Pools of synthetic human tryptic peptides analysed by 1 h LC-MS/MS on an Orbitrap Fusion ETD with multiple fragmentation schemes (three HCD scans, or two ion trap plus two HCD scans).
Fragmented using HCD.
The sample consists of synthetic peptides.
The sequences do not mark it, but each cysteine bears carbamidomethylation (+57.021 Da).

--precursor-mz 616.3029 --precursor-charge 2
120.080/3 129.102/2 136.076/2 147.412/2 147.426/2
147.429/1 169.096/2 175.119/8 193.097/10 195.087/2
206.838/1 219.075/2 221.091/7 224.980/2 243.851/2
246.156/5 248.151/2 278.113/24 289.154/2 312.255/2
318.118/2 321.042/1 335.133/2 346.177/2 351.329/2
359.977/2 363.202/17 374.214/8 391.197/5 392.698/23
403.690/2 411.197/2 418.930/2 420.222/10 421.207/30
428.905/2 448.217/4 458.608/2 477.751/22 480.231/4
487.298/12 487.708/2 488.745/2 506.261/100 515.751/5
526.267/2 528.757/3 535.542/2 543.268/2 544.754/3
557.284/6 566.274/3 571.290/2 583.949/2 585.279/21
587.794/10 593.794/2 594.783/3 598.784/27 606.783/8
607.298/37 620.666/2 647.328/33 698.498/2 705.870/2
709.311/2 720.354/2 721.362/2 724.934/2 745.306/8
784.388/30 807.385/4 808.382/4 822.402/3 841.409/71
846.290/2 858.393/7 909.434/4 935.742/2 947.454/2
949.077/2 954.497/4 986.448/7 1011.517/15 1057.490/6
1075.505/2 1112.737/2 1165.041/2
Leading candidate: GYGLGHCLQAR, probability 99%
PTMs: only the fixed ones
Molecular formula: C52H82N18O15S
Precursor mass error: -1.2 ppm
Matched intensity: 78%
Neutral mass: 1230.591 Da
Identified fragments: 175.119 = y1 | 246.156 = y2 | 374.214 = y3 | 487.298 = y4 | 647.328 = y5 | 784.388 = y6 | 392.698 = y6 2+ | 841.409 = y7 | 421.207 = y7 2+ | 954.497 = y8 | 477.751 = y8 2+ | 1011.517 = y9 | 506.261 = y9 2+ | 587.794 = y10 2+ | 221.091 = b2 | 278.113 = b3 | 391.197 = b4 | 448.217 = b5 | 585.279 = b6 | 745.306 = b7 | 858.393 = b8 | 986.448 = b9 | 1057.490 = b10 | 193.097 = a2 | 363.202 = a4 | 420.222 = a5 | 557.284 = a6 | 607.298 = parent-H2O 2+ | 195.087 = int. GH | 136.076 = immonium Y